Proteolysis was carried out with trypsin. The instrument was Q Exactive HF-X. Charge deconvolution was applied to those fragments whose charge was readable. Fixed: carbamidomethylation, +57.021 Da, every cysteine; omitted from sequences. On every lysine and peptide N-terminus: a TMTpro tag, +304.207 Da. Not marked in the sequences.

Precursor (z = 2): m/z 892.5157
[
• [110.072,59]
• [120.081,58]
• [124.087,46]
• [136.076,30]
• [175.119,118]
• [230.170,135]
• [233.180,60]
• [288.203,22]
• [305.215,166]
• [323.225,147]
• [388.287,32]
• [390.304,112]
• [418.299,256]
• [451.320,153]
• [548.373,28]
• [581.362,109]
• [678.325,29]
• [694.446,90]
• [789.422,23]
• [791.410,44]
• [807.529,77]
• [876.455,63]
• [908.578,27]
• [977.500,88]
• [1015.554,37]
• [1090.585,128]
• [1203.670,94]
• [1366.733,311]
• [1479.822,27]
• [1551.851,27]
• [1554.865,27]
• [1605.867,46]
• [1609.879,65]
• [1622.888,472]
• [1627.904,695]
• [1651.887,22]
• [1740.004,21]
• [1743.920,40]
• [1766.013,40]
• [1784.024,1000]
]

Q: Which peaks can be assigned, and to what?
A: {"175.12": "y1 +R", "288.20": "y2 +L", "789.42": "y7", "876.46": "y8 +S", "977.50": "y9 +T", "1090.59": "y10 +L", "1203.67": "y11 +L", "1366.73": "y12 +Y", "418.30": "b1 +I", "581.36": "b2 +Y", "694.45": "b3 +L", "807.53": "b4 +L", "908.58": "b5 +T", "390.30": "a1", "1784.02": "parent", "136.08": "Y immonium", "305.22": "intact tag"}

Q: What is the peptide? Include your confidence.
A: {"IYLLTSSGTQQLR": 0.99}

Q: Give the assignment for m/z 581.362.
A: The identity of the m/z 581.362 peak is b2: the first 2 residues (IY), charge 1+.

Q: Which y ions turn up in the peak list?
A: y1, y2, y7, y8, y9, y10, y11 and y12.